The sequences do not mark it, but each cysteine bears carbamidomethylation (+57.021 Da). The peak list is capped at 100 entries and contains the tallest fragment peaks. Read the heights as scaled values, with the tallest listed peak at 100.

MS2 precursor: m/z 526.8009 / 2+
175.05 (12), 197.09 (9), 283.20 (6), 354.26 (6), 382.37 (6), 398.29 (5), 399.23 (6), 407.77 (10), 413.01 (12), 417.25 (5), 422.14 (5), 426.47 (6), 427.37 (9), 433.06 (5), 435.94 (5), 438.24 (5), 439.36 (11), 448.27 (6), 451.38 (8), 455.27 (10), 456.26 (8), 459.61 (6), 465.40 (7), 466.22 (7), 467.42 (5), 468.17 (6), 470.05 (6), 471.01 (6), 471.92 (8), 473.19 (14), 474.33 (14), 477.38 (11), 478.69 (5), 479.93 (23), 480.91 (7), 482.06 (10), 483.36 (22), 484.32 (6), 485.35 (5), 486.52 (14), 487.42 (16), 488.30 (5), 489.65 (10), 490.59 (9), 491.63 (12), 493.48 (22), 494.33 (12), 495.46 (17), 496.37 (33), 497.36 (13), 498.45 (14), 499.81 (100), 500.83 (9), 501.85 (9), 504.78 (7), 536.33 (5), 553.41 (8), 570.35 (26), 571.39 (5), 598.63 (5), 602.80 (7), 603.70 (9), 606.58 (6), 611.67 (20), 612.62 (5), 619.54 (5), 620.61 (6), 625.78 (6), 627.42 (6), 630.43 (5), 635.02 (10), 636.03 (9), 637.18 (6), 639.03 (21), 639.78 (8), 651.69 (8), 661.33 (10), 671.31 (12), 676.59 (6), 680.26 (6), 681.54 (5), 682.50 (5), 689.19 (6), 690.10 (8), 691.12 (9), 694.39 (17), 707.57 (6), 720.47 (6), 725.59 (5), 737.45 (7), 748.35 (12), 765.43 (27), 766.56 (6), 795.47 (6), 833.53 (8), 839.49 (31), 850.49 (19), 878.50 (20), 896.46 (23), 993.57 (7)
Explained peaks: y1+ +R = 175.05; y5+ = 473.19; y6+ +P = 570.35; y7+ +T = 671.31; y9+ +PA = 839.49; y10+ +G = 896.46; b4+ = 382.37; b5+ +T = 483.36; b8+ +PGG = 694.39; b9+ +A = 765.43; b10+ +L = 878.50; y4-H2O+ = 398.29; y4-NH3+ = 399.23; b2-NH3+ = 197.09; b5-NH3+ = 466.22; b9-NH3+ = 748.35; a3+ = 283.20; a4+ = 354.26; a9+ = 737.45; a10+ = 850.49; a5+ or y5-H2O+ = 455.27; b5+ 13C = 484.32; y6+ 13C = 571.39; b9+ 13C = 766.56
Best hit: RGPATPGGALR (99%)
Formula: C44H77N17O13; Calculated mass: 1051.5887 Da; Precursor mass error: -1.4 ppm; Backbone bonds with an ion: 8 of 10; Precursor neutral mass: 1051.587 Da; Order not fixed by the main ion series: P3-A4

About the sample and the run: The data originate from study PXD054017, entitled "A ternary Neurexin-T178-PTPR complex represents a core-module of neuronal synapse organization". Organisms in this study: Mus musculus and Rattus norvegicus. Conditions of this sample: material: brain membrane fraction; treatment: affinity purification with anti-GBRG2; method: Orbitrap Elite, CID top10. The sample was digested using trypsin. Fragments were measured at unit resolution, so match them within 0.5 m/z.